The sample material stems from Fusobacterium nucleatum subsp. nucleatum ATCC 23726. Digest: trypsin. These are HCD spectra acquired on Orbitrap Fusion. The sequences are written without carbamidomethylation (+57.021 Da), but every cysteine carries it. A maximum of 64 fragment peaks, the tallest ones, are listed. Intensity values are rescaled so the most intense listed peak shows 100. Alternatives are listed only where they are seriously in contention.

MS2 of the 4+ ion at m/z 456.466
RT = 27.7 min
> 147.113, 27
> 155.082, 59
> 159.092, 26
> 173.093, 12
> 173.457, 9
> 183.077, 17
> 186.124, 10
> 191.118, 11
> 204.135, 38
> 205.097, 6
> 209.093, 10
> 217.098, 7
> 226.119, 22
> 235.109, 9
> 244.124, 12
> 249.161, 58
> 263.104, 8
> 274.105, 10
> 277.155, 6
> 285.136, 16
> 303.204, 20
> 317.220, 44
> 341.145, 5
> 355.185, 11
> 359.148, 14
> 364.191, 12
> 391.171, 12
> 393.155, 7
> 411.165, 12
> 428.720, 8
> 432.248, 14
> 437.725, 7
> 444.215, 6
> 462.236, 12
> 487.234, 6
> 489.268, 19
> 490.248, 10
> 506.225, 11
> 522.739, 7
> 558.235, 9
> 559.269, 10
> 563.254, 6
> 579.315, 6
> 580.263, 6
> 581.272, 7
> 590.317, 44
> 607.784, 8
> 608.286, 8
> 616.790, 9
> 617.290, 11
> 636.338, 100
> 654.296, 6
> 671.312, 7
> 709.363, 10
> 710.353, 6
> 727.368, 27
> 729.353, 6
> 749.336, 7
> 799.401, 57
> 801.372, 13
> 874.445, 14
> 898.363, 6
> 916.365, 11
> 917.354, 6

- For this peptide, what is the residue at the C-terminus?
  Lysine (K)

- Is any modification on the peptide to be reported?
  No, there is none to report.

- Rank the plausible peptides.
  EAFDKDGWFHTGDLGK (confidence 99%)

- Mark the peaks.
  y1: 147.11
Imm-W: 159.09
a2: 173.09
b2-18: 183.08
y2-18: 186.12
y2: 204.14
TGD internal: 274.11
y3: 317.22
y7-18^2: 355.19
y7^2: 364.19
HTGD internal: 411.17
y8-18^2: 428.72
y4: 432.25
y8^2: 437.73
AFDK internal: 462.24
KDGW internal: 487.23
y5: 489.27
FDKD internal: 506.23
y10^2: 559.27
y6: 590.32
y11-18^2: 607.78
parent^3: 608.29
y11^2: 616.79
y11^2 iso1: 617.29
y7-18: 709.36
y7-17: 710.35
y7: 727.37
y13-18^2: 729.35
y8: 874.45